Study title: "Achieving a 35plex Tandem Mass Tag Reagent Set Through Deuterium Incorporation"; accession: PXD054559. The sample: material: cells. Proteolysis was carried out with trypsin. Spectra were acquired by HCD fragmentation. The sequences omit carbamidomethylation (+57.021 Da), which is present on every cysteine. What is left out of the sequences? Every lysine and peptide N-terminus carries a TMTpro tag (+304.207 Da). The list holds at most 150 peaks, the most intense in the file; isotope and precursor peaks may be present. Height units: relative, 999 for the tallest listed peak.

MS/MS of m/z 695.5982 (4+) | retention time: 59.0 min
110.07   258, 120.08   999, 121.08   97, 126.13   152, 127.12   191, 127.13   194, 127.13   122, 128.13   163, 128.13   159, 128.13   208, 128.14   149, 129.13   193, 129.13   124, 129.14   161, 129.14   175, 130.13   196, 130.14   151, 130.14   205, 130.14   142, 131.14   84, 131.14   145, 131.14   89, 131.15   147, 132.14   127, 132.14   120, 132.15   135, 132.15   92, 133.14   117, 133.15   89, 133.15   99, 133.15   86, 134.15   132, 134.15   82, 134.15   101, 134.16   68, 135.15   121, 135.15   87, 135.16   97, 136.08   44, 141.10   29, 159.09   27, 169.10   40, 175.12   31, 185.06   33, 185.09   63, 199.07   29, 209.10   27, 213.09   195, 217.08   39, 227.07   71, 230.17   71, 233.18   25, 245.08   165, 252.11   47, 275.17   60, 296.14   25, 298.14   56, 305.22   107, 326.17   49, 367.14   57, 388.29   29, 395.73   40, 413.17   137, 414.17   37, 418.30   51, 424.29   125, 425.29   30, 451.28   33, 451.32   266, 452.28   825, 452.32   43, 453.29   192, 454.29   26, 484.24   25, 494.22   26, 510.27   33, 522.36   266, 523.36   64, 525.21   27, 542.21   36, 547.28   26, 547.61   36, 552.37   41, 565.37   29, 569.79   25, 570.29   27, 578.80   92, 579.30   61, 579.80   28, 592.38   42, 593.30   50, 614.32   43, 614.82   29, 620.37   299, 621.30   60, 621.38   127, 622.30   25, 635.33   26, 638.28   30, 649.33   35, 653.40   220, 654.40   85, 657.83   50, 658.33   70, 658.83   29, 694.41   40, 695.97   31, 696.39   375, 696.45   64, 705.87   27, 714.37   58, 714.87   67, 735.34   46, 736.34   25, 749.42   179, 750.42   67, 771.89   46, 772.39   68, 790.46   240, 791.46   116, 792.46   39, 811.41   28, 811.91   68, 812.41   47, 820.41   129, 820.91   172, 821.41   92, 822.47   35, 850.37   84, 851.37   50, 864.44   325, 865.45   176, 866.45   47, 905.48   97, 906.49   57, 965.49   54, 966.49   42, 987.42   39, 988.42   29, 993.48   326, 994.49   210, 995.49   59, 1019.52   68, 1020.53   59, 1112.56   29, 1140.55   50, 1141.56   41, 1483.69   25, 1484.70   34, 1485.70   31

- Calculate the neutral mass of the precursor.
  By the relation M = (m/z − 1.00728) × 4, M is 2778.364 Da.

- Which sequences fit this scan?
  FPAEDEFPDLSAHNN[Deamidated]HMAK
Reliability: good

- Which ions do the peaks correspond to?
  110.07 (imm H), 120.08 (imm F), 121.08 (imm F iso1), 126.13 (reporter ion), 127.12 (reporter ion), 127.13 (reporter ion), 127.13 (reporter ion), 128.13 (reporter ion), 128.13 (reporter ion), 128.13 (reporter ion), 128.14 (reporter ion), 129.13 (reporter ion), 129.13 (reporter ion), 129.14 (reporter ion), 129.14 (reporter ion), 130.13 (reporter ion), 130.14 (reporter ion), 130.14 (reporter ion), 130.14 (reporter ion), 131.14 (reporter ion), 131.14 (reporter ion), 131.14 (reporter ion), 131.15 (reporter ion), 132.14 (reporter ion), 132.14 (reporter ion), 132.15 (reporter ion), 132.15 (reporter ion), 133.14 (reporter ion), 133.15 (reporter ion), 133.15 (reporter ion), 133.15 (reporter ion), 134.15 (reporter ion), 134.15 (reporter ion), 134.15 (reporter ion), 134.16 (reporter ion), 135.15 (reporter ion), 135.15 (reporter ion), 135.16 (reporter ion), 141.10 (int(PA-CO)), 169.10 (int(PA)), 185.09 (int(PD-CO)), 209.10 (int(AH)), 213.09 (int(PD)), 217.08 (int(ED-CO)), 227.07 (int(ED-H2O)), 245.08 (int(ED)), 252.11 (int(HN)), 296.14 (int(SAH)), 298.14 (int(PAE)), 305.22 (tag ion), 326.17 (int(PDL)), 367.14 (int(HNN[Deamidated])), 395.73 (y4 2+), 413.17 (int(PAED)), 414.17 (int(PAED) iso1), 424.29 (a1), 425.29 (a1 iso1), 451.32 (y1), 452.28 (b1), 452.32 (y1 iso1), 453.29 (b1 iso1), 454.29 (b1 iso2), 484.24 (int(PDLSA)), 510.27 (y6 2+), 522.36 (y2), 523.36 (y2 iso1), 542.21 (int(PAEDE)), 547.28 (y12 3+), 547.61 (y12 3+ iso1), 578.80 (y7 2+), 579.30 (y7 2+ iso1), 579.80 (y7 2+ iso2), 592.38 (a3), 614.32 (y8 2+), 614.82 (y8 2+ iso1), 620.37 (b3), 621.30 (int(PDLSAH)), 621.38 (b3 iso1), 622.30 (int(PDLSAH) iso1), 653.40 (y3), 654.40 (y3 iso1), 657.83 (y9 2+), 658.33 (y9 2+ iso1), 658.83 (y9 2+ iso2), 705.87 (y10-NH3 2+), 714.37 (y10 2+), 714.87 (y10 2+ iso1), 749.42 (b4), 750.42 (b4 iso1), 771.89 (y11 2+), 772.39 (y11 2+ iso1), 790.46 (y4), 791.46 (y4 iso1), 792.46 (y4 iso2), 811.41 (y12-H2O 2+), 811.91 (y12-NH3 2+), 812.41 (y12-NH3 2+ iso1), 820.41 (y12 2+), 820.91 (y12 2+ iso1), 821.41 (y12 2+ iso2), 864.44 (b5), 865.45 (b5 iso1), 866.45 (b5 iso2), 905.48 (y5), 906.49 (y5 iso1), 965.49 (a6), 966.49 (a6 iso1), 993.48 (b6), 994.49 (b6 iso1), 995.49 (b6 iso2), 1019.52 (y6), 1020.53 (y6 iso1), 1112.56 (a7), 1140.55 (b7), 1141.56 (b7 iso1)

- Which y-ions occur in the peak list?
  y1, y2, y3, y4, y5, y6, y7, y8, y9, y10, y11 and y12.

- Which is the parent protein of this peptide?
  Creatine kinase B-type (CKB, P12277), residues 14 to 32.